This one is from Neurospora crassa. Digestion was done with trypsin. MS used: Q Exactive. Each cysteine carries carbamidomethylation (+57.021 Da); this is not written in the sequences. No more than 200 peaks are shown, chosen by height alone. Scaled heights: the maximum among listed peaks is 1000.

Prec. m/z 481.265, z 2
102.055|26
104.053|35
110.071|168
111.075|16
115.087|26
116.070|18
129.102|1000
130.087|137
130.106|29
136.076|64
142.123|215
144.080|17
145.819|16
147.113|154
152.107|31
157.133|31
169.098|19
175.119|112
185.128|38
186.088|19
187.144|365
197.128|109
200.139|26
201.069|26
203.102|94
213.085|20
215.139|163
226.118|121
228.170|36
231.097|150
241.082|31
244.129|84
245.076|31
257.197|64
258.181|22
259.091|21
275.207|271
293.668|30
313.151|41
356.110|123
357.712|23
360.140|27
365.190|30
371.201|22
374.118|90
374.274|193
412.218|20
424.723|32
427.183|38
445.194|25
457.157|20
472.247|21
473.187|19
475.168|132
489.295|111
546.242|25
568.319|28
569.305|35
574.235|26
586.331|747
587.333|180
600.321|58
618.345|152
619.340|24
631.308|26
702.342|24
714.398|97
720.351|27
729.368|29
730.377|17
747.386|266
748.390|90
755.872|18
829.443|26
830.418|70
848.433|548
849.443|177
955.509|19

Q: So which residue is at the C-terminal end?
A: K, that is, lysine.

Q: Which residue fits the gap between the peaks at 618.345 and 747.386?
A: The match is glutamate (E): gap 129.041, residue mass 129.043.

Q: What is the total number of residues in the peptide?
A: Number of residues: 8.

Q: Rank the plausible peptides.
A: ITEEDVKK
Confidence: 0.99
Runners-up: none

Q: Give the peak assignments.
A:
* 147.11 = y1
* 275.21 = y2
* 374.27 = y3
* 489.30 = y4
* 618.35 = y5
* 747.39 = y6
* 848.43 = y7
* 424.72 = y7^2
* 215.14 = b2
* 129.10 = y1-18
* 130.09 = y1-17
* 257.20 = y2-18
* 258.18 = y2-17
* 729.37 = y6-18
* 365.19 = y6-18^2
* 830.42 = y7-18
* 197.13 = b2-18
* 187.14 = a2
* 356.11 = int(EED-18)
* 360.14 = int(TEE)
* 374.12 = int(EED)
* 473.19 = int(EEDV)
* 475.17 = int(TEED)
* 102.06 = imm. E
* 130.11 = y1-18 M+1
* 730.38 = y6-18 M+1
* 748.39 = y6 M+1
* 849.44 = y7 M+1

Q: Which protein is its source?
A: Dihydrolipoyllysine-residue acetyltransferase component of pyruvate dehydrogenase complex, mitochondrial (mrp-3, P20285), residues 205 to 212.

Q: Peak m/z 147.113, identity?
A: The peak at m/z 147.113 is assigned to y1, which represents the last residue (K), charge 1+.